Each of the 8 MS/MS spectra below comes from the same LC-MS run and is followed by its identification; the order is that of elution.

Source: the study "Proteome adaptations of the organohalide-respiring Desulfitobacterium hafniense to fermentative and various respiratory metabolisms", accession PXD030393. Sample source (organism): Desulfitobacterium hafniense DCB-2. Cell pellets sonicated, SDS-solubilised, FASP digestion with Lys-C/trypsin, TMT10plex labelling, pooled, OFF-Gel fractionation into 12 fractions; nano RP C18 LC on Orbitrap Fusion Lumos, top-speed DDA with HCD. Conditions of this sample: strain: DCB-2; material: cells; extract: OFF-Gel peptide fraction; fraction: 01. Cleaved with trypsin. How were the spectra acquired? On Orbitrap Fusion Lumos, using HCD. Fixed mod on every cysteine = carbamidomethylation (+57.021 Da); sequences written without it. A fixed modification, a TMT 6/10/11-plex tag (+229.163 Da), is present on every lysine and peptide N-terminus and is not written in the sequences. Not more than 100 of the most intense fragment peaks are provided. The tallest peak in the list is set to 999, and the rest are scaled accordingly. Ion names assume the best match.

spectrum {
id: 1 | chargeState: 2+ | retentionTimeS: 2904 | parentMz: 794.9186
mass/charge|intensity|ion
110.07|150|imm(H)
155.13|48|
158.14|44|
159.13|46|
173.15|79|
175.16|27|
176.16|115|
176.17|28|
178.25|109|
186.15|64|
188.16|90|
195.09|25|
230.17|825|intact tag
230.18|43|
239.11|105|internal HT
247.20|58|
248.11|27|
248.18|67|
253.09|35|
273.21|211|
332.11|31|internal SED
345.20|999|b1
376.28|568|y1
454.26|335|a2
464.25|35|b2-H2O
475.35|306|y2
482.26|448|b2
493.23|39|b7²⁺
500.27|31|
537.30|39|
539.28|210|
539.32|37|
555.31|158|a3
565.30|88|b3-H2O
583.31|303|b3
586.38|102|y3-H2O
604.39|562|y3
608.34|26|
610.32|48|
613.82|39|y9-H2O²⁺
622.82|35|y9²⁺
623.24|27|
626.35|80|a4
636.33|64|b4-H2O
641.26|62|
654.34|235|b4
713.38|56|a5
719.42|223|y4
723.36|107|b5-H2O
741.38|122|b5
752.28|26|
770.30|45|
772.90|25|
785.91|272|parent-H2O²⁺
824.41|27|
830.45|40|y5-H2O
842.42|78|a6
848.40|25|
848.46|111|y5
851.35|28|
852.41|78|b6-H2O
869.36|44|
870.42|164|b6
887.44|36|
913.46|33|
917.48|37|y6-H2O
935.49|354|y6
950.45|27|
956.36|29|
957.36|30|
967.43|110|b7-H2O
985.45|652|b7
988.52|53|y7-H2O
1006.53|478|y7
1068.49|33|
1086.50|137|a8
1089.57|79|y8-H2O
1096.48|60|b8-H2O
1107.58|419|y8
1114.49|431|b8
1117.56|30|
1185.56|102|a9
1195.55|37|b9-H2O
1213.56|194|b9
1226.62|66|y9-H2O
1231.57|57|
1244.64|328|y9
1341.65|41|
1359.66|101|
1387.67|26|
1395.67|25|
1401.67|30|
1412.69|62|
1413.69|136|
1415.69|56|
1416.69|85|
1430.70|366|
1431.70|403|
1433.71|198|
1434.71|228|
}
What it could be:
1. DHTASEDEVK | 99%
Calculated mass: 1587.8146 Da
Error: +5.1 ppm
From protein: Ribosome-recycling factor (frr, B8FRG2)

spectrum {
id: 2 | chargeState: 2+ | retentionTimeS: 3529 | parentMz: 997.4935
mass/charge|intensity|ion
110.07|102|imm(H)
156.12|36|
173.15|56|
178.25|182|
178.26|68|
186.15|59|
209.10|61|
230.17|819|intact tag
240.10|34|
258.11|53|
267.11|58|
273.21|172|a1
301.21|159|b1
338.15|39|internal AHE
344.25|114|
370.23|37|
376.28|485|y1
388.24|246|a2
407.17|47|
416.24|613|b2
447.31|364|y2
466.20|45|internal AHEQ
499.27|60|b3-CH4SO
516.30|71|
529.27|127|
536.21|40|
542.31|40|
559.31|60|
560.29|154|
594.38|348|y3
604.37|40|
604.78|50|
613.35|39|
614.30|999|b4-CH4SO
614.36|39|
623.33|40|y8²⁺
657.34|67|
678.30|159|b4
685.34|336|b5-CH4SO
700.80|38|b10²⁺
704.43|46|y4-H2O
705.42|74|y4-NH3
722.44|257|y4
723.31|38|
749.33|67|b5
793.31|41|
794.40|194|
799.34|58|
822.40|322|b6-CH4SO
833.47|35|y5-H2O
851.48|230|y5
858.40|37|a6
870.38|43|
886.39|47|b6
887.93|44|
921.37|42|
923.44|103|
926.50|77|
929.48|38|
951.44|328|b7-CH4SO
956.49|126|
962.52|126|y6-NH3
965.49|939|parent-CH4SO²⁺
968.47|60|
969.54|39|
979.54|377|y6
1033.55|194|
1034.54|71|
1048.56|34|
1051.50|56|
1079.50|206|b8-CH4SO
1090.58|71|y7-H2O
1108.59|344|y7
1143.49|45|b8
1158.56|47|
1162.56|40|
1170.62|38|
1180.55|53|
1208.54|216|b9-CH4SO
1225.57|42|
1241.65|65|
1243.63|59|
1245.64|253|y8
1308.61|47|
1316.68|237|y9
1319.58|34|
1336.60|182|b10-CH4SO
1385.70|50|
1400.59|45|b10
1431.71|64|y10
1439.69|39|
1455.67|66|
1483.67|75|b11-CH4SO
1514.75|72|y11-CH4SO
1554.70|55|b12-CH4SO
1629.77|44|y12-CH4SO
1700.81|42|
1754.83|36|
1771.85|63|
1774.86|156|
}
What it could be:
1. ADM[+15.9949]DAHEQEQFAK | 99%
Calculated mass: 1992.9617 Da
Error: +5.4 ppm
From protein: Methyl-accepting chemotaxis sensory transducer (Dhaf_2112, B8FS10)

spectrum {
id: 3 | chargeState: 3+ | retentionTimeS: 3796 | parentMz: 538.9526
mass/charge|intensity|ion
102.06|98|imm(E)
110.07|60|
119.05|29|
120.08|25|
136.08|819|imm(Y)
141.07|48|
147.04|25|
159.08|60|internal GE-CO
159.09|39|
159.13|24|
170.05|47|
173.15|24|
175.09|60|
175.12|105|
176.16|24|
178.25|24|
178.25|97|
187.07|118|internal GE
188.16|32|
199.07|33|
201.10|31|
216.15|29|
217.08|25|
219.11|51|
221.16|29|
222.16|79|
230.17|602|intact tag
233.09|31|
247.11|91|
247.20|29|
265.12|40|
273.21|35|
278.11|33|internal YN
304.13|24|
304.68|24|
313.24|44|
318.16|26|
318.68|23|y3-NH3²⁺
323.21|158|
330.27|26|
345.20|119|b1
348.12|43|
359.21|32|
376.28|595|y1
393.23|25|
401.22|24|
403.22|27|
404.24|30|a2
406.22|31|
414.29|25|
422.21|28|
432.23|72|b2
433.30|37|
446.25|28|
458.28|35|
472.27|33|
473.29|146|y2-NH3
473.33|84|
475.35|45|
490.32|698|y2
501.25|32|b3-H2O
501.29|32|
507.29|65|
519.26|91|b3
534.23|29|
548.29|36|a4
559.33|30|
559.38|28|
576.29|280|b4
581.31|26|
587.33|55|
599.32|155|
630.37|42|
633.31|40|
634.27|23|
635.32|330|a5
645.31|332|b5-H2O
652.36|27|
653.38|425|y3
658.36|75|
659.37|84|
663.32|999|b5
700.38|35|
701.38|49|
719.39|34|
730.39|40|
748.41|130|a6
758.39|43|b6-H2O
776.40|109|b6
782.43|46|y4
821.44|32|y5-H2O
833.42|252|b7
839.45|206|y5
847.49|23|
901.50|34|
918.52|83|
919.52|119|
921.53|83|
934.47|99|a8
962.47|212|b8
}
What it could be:
1. DSSGSIGEYNK | 99%
Calculated mass: 1613.8303 Da
Error: +3.5 ppm
From protein: Transcriptional regulator, MerR family (Dhaf_3961, B8FSI6)

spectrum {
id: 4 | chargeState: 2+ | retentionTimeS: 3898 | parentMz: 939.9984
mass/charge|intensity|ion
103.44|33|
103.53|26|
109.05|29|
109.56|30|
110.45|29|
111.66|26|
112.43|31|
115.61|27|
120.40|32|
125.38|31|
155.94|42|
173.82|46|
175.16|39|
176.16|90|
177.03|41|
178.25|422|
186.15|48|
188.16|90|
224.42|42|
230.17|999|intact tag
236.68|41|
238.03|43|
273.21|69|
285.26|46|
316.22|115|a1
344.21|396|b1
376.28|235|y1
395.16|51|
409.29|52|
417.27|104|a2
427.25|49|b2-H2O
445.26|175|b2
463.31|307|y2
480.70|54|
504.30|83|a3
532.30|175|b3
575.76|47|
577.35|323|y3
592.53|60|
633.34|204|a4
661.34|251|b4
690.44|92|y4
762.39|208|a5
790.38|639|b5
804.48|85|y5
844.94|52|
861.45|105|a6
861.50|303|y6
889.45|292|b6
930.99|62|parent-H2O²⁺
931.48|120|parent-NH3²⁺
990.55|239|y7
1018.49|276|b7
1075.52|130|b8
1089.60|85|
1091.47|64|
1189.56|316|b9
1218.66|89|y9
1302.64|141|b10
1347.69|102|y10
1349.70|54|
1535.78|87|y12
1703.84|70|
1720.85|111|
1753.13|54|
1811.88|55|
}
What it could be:
1. NTSEEVEGNLNSK | 99%
Calculated mass: 1877.9736 Da
Error: +4.6 ppm
From protein: Methyltransferase domain-containing protein (Dhaf_4259, B8FUJ4)

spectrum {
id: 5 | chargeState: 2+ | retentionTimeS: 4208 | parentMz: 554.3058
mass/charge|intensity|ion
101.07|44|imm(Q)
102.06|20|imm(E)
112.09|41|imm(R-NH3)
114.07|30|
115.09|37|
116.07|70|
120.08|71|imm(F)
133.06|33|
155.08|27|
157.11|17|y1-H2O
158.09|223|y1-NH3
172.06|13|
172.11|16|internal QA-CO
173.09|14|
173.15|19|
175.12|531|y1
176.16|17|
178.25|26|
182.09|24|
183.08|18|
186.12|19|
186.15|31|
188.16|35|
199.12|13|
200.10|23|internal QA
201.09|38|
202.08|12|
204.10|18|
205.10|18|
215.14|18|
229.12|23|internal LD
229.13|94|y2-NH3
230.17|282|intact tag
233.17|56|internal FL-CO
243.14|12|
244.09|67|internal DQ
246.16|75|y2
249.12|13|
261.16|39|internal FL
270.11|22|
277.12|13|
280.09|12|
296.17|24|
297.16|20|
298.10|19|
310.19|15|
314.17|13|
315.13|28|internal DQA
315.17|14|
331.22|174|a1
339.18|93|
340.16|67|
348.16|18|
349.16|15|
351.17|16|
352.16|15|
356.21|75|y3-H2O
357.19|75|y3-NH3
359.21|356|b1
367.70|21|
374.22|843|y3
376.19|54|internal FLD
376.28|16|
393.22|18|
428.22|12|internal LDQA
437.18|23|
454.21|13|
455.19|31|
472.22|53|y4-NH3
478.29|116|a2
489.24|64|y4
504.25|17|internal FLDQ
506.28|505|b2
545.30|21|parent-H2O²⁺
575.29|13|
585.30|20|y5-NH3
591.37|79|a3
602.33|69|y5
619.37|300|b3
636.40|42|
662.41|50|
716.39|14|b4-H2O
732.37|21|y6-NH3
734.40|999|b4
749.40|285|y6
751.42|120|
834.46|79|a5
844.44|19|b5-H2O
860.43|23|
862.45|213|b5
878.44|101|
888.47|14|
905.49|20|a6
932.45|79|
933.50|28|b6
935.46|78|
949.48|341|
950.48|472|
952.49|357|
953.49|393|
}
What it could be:
1. EFLDQAR | 99%
Calculated mass: 1106.5923 Da
Error: +4.3 ppm
From protein: Histidinol-phosphatase (Dhaf_4086, B8FT79)

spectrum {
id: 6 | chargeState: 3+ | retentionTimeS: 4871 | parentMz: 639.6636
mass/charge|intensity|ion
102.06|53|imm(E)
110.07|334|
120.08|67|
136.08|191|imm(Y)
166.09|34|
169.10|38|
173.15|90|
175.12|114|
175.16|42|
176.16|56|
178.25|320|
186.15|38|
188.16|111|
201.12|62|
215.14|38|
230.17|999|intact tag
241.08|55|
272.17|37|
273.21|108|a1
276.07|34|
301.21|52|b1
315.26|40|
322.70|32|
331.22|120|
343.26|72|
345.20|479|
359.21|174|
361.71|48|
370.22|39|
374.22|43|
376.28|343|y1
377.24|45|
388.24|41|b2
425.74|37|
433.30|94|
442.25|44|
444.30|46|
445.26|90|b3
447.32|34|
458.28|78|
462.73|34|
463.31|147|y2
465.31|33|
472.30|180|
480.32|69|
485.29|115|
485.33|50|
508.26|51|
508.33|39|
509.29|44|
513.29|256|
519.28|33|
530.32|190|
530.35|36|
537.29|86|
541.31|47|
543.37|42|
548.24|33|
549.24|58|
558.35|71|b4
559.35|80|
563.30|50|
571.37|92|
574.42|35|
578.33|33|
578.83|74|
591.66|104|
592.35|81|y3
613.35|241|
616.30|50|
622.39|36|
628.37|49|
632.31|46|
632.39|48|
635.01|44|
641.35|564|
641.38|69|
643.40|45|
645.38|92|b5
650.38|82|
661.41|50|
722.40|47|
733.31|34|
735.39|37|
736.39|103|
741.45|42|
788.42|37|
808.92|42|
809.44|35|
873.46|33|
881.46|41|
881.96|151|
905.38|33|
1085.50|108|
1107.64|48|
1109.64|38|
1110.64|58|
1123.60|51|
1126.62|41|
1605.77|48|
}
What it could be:
1. ASGLSYCDLEESK | 90%
Calculated mass: 1915.9603 Da
Error: +4.5 ppm
From protein: Methyltransferase FkbM family (Dhaf_4179, B8FTU5)

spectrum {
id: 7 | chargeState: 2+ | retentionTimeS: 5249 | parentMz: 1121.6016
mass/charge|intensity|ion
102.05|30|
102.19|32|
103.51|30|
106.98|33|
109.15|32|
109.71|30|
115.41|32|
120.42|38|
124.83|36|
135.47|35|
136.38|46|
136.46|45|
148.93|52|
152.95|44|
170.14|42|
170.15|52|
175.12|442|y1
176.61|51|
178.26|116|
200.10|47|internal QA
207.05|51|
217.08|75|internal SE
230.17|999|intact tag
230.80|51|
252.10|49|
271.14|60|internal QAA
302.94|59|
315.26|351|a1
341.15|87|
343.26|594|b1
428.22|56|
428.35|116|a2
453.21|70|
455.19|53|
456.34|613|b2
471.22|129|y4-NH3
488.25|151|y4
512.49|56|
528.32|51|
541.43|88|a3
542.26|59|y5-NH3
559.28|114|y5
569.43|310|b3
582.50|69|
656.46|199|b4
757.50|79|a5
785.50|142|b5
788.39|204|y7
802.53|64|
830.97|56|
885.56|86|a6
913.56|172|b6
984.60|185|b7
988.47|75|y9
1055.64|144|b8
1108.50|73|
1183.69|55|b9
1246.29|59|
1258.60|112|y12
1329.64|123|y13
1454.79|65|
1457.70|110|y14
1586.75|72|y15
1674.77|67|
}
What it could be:
1. ILLSEQAAQAAETQAPTDR | 99%
Calculated mass: 2241.1804 Da
Error: +3.7 ppm
From protein: Transposase (Dhaf_4186, B8FTV1)

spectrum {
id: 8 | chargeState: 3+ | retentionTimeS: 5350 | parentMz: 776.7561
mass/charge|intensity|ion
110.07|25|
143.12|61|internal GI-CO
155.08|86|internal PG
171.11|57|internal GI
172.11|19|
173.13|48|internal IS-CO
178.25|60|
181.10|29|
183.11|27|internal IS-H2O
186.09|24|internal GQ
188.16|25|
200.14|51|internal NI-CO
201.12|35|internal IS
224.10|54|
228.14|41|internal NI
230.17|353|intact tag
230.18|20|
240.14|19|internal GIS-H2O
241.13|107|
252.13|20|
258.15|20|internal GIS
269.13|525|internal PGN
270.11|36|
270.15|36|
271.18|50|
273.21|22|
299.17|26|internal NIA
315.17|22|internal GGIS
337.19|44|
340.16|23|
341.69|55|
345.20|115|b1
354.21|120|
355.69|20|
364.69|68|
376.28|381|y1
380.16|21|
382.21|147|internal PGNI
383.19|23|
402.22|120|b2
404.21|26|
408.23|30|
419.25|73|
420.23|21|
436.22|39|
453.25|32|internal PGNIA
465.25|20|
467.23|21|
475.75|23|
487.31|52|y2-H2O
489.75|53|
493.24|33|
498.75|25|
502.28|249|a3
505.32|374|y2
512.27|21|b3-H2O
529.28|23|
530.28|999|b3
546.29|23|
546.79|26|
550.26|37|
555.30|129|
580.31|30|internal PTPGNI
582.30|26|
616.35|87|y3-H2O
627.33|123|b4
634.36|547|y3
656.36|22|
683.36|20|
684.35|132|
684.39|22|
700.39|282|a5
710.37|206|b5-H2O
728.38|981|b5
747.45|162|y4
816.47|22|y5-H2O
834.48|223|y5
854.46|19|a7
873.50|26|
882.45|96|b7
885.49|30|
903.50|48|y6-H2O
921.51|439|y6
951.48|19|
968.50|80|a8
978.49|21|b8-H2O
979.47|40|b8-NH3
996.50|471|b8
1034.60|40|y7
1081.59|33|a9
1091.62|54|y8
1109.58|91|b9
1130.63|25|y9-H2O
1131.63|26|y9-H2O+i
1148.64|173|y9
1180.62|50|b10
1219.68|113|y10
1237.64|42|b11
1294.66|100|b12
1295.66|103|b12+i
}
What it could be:
1. DGQPTPGNIAGGISSIEEK | 99%
Calculated mass: 2327.2374 Da
Error: +3.9 ppm
From protein: Altronate dehydratase (Dhaf_3275, B8G2E3)